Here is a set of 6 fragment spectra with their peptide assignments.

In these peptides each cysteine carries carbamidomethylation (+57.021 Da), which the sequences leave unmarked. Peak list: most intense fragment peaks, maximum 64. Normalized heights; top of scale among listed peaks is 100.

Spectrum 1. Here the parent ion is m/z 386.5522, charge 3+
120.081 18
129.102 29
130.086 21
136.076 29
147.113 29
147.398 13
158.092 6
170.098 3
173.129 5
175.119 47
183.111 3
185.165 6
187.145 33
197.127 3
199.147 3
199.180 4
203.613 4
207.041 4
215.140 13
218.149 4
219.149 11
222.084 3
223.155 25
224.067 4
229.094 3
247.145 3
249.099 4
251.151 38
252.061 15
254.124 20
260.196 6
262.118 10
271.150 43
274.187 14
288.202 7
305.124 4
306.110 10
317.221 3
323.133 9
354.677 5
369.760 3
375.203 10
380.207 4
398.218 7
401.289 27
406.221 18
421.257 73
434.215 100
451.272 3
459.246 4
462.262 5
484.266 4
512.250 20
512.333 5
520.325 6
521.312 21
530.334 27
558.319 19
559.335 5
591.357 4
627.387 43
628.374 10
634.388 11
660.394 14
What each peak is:
immonium Y 136.076
y1-NH3 158.092
y1 175.119
b2-NH3 254.124
b2 271.150
y2 288.202
y3 401.289
a3 406.221
b3 434.215
y4 530.334
y5 627.387
Interpretation: NRYPPELIR
Est. probability: 0.99
Mods: none
Formula: C52H84N16O14
Monoisotopic mass: 1156.6353 Da
Precursor mass error: -0.4 ppm
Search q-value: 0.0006

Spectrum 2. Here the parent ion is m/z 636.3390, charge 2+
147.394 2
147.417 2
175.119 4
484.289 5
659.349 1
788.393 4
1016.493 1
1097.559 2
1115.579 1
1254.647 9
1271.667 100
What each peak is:
y1 175.119
b4 484.289
y5 659.349
y6 788.393
y8 1016.493
b9 1097.559
y9 1115.579
precursor 1271.667
Interpretation: RVIDEQQIDR
Est. probability: 0.90
Mods: none
Formula: C52H90N18O19
Monoisotopic mass: 1270.6630 Da
Precursor mass error: +0.4 ppm
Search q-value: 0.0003

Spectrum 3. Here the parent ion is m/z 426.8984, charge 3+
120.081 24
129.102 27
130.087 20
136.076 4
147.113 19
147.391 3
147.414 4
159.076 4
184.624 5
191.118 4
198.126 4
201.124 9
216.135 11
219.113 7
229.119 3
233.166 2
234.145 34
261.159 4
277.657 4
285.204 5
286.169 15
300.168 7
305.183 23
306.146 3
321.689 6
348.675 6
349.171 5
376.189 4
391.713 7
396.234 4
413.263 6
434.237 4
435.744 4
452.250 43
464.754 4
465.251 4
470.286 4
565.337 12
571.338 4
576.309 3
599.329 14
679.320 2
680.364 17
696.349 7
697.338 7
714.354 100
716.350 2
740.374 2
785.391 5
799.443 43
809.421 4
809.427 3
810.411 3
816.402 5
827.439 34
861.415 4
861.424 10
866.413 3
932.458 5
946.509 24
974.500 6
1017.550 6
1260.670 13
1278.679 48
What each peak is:
immonium F 120.081
y1-H2O 129.102
y1-NH3 130.087
y1 147.113
int. AS 159.076
int. FA-CO 191.118
int. DI-CO 201.124
y2-H2O 216.135
int. FA 219.113
int. DI 229.119
int. IF-CO 233.166
y2 234.145
int. IF 261.159
b2 285.204
b5^2 300.168
y3 305.183
int. FAS 306.146
b6-H2O^2 348.675
b6-NH3^2 349.171
int. DIF 376.189
b3-NH3 396.234
b3 413.263
y4-H2O 434.237
y4 452.250
b4 470.286
y5 565.337
b5 599.329
y6 680.364
b6-H2O 696.349
b6 714.354
a7 799.443
b7-H2O 809.427
b7-NH3 810.411
b7 827.439
a8 946.509
b8 974.500
precursor 1278.679
Interpretation: RKQGEDIFASK
Est. probability: 0.99
Mods: none
Formula: C55H91N17O18
Monoisotopic mass: 1277.6728 Da
Precursor mass error: +0.4 ppm
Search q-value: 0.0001

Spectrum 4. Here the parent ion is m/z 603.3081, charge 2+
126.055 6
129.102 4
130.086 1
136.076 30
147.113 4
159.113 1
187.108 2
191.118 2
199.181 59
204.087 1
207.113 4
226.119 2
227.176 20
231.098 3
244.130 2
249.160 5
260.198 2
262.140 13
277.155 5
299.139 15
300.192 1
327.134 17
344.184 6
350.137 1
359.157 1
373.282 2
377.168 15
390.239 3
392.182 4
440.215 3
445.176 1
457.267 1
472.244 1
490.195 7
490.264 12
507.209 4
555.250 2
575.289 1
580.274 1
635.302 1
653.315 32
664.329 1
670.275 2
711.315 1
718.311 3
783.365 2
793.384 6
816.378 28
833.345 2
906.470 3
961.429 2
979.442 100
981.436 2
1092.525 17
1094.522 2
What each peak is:
y1-H2O 129.102
y1-NH3 130.086
immonium Y 136.076
y1 147.113
a2 199.181
b2 227.176
y2-H2O 244.130
int. IY-CO 249.160
y2 262.140
int. IY 277.155
int. YY-CO 299.139
int. YY 327.134
y3-H2O 359.157
y3 377.168
b3 390.239
int. YLD 392.182
int. IYY 440.215
y4-H2O 472.244
int. YYY 490.195
int. YLDD 507.209
int. YYLD 555.250
y5-H2O 635.302
y5 653.315
y6 816.378
y7-H2O 961.429
y7 979.442
y8 1092.525
Interpretation: IIYYYLDDK
Est. probability: 0.99
Mods: none
Formula: C59H84N10O17
Monoisotopic mass: 1204.6016 Da
Precursor mass error: +0.0 ppm
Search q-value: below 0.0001

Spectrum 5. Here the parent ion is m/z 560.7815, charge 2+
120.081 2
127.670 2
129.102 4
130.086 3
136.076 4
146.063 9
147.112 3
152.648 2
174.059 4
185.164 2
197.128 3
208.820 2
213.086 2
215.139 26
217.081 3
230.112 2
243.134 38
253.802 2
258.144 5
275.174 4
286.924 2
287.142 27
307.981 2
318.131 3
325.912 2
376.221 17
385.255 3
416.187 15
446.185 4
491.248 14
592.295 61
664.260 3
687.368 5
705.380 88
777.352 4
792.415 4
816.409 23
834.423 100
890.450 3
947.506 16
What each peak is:
y1-H2O 129.102
y1-NH3 130.086
a1 146.063
y1 147.112
b1 174.059
int. IT-H2O 197.128
int. IT 215.139
int. TD 217.081
int. TQ 230.112
int. IE 243.134
y2-NH3 258.144
y2 275.174
b2 287.142
int. TDT 318.131
y3 376.221
b3 416.187
y4 491.248
y5 592.295
y6-H2O 687.368
y6 705.380
y7-H2O 816.409
y7 834.423
y8 947.506
Interpretation: (ac)-MIEITDTQK
Est. probability: 0.99
Mods: acetylation on the N-terminus
Formula: C47H81N11O18S
Monoisotopic mass: 1119.5482 Da
Precursor mass error: +0.2 ppm
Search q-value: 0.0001

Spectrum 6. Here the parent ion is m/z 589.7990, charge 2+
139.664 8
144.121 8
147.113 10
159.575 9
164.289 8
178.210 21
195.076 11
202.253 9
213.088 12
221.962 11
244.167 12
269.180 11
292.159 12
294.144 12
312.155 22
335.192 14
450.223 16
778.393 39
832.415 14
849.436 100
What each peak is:
y1 147.113
b2-H2O 213.088
b3-H2O 312.155
y3 335.192
y4 450.223
y7 778.393
y8-NH3 832.415
y8 849.436
Interpretation: ETVANTIDSTK
Est. probability: 0.99
Mods: none
Formula: C48H83N13O21
Monoisotopic mass: 1177.5826 Da
Precursor mass error: +0.7 ppm
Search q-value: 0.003

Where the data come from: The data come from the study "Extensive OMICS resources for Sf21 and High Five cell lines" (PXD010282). Organisms in this study: Spodoptera frugiperda and Trichoplusia ni. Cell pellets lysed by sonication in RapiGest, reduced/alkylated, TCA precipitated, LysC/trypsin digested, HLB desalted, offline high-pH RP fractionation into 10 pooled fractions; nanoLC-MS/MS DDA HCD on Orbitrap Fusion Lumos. Proteins were digested with trypsin. Peaks come from MaxQuant's processed lists, in which most multiply charged fragments are given as 1+.